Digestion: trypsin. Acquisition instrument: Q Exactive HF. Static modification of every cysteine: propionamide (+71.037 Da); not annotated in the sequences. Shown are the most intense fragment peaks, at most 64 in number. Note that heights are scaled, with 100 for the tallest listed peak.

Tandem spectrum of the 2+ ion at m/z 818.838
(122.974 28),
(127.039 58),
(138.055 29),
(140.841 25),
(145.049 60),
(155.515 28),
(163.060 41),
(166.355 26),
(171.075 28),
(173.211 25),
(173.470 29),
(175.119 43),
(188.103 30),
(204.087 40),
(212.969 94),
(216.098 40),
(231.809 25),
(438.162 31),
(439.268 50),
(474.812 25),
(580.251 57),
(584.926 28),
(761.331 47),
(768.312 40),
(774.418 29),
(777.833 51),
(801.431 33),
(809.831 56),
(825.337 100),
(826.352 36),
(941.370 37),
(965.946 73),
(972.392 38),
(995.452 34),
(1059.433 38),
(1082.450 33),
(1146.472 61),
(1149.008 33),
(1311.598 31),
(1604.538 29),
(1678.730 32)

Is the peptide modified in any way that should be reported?
Yes - oxidation on M16.

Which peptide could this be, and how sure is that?
QSSSTSSFGGMGGGSM(+15.99)R (0.98)

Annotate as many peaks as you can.
y9 (825.337), y12 (1146.472), y6 (580.251), prec-H2O²⁺ (809.831), y9-CH4SO (761.331), y1 (175.119), y8 (768.312), b2 (216.098), y10 (972.392), y11 (1059.433), a2 (188.103)

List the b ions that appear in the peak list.
b2.

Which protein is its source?
Keratin, type I cytoskeletal 19 (KRT19, P08728), residues 8 to 24.